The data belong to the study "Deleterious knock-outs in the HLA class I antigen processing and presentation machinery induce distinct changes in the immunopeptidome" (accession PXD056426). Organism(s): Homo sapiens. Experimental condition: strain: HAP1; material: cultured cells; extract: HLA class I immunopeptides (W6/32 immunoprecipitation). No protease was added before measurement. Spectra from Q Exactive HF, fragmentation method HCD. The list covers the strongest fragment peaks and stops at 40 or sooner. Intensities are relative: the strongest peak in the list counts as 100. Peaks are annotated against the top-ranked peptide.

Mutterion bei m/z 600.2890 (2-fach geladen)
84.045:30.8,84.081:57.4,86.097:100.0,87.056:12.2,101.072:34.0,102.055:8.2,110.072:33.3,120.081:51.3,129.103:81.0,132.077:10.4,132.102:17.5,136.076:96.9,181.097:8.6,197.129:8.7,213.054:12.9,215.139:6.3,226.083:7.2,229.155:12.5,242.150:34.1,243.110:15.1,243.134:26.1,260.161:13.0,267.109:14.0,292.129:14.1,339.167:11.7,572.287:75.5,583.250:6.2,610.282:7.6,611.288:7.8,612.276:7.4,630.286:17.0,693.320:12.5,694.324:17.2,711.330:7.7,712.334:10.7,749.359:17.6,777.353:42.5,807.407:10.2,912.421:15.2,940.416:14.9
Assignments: y1 +L (132.102), y2 +Q (260.161), b5 (630.286), b6 +F (777.353), b7 +Y (940.416), y2-H2O (242.150), y2-NH3 (243.134), b5-H2O (612.276), a6 (749.359), a7 (912.421), imm(E-H2O) (84.045), imm(L/I) (86.097), imm(Q) (101.072), imm(E) (102.055), imm(F) (120.081), imm(Y) (136.076)
Leading candidate: REEQSFYQL, very high, 99%
Modified residues: none; Formula: C53H78N14O18; Theoretical neutral mass: 1198.5619 Da; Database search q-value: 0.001; Organism: Homo sapiens; Precursor neutral mass: 1198.563 Da; Residues the ladder does not order: R1-S5